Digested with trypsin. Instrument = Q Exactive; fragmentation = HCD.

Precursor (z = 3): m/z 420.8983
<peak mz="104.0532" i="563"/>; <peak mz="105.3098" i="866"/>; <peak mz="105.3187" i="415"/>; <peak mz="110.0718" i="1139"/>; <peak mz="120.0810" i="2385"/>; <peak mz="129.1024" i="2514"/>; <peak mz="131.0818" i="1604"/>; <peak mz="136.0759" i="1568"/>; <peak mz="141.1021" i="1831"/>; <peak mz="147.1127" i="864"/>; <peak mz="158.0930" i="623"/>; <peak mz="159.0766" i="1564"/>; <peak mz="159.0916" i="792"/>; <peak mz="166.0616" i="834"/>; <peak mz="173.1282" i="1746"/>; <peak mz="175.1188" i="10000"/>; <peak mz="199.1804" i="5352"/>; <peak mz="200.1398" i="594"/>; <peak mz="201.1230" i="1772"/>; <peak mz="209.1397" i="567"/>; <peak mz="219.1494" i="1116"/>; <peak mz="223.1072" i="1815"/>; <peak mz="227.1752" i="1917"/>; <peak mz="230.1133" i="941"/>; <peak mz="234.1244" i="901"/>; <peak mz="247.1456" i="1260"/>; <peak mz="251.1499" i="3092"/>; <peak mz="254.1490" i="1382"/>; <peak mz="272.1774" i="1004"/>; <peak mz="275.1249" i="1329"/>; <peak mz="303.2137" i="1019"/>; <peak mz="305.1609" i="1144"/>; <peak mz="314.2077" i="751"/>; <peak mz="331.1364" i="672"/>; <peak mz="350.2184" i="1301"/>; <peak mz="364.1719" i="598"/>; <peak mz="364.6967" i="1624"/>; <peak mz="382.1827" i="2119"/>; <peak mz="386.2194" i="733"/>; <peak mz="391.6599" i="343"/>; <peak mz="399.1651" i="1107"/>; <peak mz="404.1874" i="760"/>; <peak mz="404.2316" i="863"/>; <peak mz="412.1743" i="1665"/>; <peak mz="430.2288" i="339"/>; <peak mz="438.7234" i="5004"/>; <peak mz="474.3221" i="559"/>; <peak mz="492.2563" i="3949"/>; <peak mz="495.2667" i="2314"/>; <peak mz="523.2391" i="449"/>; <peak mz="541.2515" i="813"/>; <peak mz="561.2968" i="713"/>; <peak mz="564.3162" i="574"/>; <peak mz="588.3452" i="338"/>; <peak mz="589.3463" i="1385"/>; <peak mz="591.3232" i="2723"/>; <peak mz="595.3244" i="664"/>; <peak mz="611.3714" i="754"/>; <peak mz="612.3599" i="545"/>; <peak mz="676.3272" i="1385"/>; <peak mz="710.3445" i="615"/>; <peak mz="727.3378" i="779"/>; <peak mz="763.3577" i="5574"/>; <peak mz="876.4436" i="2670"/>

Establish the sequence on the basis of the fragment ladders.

Precursor: m/z 420.8983; charge: 3+; neutral mass: 1259.673 Da.

The y series is read from the C-terminus and starts from water plus a proton (19.018):
y1 175.1188: +156.1010 = R
y2 303.2137: +128.0949 = K
y4 561.2968: +258.0831 = maybe E + E
y5 676.3272: +115.0304 = D
y6 763.3577: +87.0305 = S
y7 876.4436: +113.0859 = L/I
Beyond the last y ion, up to the whole peptide (MH+): 384.24 = an unassigned stretch

Reading, N- to C-terminus: <384.24>LSD<258.0831>KR (unresolved stretches are given as masses). L = Leu or Ile.

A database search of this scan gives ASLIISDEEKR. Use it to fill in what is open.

ASLI accounts for the 384.24 gap (calc. 384.237).
EE accounts for the 258.0831 gap (calc. 258.085).
Calculated mass 1259.672 Da; observed 1259.673 Da.

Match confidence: firm
Marked peaks:
y1: 175.12
y2: 303.21
y4: 561.30
y5: 676.33
y6: 763.36
y6^2+: 382.18
y7: 876.44
y7^2+: 438.72
y8^2+: 495.27
y10^2+: 595.32
b2: 159.08
y1-NH3: 158.09
b3-H2O: 254.15
a2: 131.08
internal SLI: 314.21